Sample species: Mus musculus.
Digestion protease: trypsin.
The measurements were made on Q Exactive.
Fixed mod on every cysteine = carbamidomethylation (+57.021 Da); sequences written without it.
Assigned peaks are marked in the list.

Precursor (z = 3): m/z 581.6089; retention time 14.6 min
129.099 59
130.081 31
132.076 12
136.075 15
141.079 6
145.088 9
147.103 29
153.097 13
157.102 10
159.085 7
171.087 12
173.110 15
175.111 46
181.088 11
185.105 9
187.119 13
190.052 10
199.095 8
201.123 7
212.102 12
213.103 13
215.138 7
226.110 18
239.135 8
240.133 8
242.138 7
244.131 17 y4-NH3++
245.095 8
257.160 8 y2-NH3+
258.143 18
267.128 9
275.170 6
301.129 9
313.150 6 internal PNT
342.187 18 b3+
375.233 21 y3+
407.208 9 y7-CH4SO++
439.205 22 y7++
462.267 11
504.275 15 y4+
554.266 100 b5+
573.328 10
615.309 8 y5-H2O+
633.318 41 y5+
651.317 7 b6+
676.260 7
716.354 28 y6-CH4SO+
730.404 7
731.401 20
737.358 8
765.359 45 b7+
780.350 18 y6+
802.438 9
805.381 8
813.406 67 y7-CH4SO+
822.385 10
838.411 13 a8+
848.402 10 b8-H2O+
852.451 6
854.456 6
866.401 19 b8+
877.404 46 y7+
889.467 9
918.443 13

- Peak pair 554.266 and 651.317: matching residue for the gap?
  Between the peaks lies a gap of 97.051, matching proline (P), for which the residue mass is 97.053.

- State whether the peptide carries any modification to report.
  Yes. Modification(s): oxidation on M10.

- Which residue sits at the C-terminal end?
  R = arginine.

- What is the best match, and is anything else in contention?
  ANRPDPNTPM(+15.99)EETVR
Reliability: confident, 99%

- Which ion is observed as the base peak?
  m/z 554.266 = b5+; the first 5 residues (ANRPD), charge 1+.